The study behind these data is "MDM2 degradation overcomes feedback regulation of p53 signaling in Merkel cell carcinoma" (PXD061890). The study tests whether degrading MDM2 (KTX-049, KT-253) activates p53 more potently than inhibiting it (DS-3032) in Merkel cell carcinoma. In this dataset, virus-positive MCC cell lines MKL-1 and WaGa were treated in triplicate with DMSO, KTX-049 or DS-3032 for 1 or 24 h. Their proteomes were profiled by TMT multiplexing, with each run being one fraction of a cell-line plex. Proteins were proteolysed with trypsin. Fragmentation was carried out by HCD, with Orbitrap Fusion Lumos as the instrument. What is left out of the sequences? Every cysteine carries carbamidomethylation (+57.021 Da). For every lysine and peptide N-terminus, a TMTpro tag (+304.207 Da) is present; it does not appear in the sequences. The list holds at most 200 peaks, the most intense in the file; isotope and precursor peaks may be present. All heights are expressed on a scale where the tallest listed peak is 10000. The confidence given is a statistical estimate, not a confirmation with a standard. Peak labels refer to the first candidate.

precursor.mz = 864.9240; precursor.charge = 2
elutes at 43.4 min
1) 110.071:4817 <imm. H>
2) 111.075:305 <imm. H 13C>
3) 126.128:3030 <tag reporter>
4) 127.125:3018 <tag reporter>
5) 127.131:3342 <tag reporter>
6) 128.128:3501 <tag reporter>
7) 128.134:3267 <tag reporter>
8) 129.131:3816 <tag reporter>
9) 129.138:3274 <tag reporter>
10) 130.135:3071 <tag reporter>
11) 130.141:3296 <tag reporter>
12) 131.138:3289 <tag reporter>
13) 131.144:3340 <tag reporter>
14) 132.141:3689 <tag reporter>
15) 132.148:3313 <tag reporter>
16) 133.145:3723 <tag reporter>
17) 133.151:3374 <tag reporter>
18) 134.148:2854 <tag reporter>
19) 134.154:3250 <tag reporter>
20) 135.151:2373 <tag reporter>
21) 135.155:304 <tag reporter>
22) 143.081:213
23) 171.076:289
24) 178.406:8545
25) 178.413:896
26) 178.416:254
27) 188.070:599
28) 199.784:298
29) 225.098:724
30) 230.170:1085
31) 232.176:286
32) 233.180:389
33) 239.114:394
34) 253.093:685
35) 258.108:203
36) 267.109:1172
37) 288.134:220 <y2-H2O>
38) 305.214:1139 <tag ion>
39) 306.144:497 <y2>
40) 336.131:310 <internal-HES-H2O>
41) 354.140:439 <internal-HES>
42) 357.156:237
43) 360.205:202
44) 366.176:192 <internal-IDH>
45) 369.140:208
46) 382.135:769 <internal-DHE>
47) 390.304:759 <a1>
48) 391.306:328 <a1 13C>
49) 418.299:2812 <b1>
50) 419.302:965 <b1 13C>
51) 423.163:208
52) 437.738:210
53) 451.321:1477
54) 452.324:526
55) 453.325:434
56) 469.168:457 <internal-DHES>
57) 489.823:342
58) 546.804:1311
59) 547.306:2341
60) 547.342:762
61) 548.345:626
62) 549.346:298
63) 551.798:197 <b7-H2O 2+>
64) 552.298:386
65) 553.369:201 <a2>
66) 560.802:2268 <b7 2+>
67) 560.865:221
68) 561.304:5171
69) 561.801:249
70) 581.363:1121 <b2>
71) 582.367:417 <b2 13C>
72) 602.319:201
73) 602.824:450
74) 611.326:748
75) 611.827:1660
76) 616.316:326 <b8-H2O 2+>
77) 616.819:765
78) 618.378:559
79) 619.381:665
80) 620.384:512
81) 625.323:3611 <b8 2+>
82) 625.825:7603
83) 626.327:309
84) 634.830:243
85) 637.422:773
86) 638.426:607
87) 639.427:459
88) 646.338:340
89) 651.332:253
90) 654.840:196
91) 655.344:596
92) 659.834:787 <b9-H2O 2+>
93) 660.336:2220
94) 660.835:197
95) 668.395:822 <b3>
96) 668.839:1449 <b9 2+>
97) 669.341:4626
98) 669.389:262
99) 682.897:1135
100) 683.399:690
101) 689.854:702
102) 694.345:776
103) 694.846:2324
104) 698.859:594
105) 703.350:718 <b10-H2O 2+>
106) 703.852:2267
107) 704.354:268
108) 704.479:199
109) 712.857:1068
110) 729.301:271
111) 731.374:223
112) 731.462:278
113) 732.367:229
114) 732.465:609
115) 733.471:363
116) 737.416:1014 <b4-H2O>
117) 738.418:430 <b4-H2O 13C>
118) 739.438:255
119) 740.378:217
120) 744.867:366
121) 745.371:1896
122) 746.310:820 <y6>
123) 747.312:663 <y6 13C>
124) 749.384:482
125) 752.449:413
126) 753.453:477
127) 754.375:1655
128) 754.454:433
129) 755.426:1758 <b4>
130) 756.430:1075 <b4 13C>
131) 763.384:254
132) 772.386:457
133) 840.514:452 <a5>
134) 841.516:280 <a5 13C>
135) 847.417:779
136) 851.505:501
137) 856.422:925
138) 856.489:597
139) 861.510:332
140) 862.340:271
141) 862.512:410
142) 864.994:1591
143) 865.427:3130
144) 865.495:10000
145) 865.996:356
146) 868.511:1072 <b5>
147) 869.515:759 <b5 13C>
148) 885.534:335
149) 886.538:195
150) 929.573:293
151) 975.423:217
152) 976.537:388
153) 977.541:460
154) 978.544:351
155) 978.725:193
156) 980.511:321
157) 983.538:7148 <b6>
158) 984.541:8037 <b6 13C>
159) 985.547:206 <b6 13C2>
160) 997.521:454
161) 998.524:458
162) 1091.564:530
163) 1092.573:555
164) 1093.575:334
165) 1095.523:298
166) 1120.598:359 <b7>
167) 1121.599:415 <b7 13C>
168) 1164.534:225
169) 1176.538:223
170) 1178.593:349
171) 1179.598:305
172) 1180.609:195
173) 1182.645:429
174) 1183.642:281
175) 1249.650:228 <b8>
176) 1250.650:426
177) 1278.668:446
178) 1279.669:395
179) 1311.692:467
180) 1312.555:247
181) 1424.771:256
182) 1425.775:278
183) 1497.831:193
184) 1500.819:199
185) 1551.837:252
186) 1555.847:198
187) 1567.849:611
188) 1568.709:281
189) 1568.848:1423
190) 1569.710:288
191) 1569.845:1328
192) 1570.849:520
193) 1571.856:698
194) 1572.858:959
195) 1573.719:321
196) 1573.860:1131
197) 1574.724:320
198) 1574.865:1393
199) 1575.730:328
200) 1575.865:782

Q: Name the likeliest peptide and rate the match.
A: LYSSIDHESSTW, 0.99

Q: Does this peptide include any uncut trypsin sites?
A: It has none.

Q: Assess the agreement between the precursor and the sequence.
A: The computed m/z is 864.9236; the error is therefore +0.4 ppm.